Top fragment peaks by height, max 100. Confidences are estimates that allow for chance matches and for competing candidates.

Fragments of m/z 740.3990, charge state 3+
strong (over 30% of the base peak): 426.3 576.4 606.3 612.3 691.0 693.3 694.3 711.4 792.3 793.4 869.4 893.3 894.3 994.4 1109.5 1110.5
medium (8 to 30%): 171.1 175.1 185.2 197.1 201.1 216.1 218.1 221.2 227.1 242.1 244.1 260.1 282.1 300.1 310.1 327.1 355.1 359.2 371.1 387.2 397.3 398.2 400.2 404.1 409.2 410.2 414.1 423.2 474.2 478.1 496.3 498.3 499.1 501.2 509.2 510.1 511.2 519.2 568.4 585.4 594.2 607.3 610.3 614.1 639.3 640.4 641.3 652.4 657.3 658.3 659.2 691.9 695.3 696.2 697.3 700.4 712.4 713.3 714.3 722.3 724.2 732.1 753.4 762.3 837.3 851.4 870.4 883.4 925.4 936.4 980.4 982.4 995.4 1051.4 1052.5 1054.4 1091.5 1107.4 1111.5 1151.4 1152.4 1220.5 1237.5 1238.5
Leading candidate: SSKPVIVTGLQDTTVSSDSVAK, probability 0.99
Modified residues: none
Monoisotopic mass: 2218.1693 Da
Precursor error: +2.7 ppm
Intensity explained: 41%
Backbone bonds with an ion: 15 of 21
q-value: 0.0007
Taxon: Homo sapiens
Specificity: one end was not made by the enzyme
Residues whose order the peaks leave open: K3-P4, V7-G9, S19-V20, A21-K22
Annotated peaks: 175.1 (b2); 218.1 (y2); 300.1 (y3-17); 387.2 (y4-17); 400.2 (b4); 404.1 (y4); 499.1 (b5); 501.2 (y5-18); 519.2 (y5); 606.3 (y6); 607.3 (y6+i); 612.3 (b6); 693.3 (y7); 694.3 (y7+i); 711.4 (b7 or y21^3); 714.3 (b14^2); 792.3 (y8); 793.4 (y8+i); 851.4 (b9-18 or b17^2); 869.4 (b9); 870.4 (b9+i); 893.3 (y9); 894.3 (y9+i); 982.4 (b10); 994.4 (y10); 995.4 (y10+i); 1109.5 (y11); 1110.5 (y11+i); 1237.5 (y12)

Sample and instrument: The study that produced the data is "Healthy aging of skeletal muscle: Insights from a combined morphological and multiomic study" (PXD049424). Species: Homo sapiens. Experimental condition: material: skeletal muscle biopsy; clinical group: healthy (no neuromuscular disorder); extract: whole tissue protein lysate, tryptic digest. The protease used was trypsin. Acquisition: HCD on Orbitrap Fusion Lumos. Fragment tolerance: 0.5 m/z.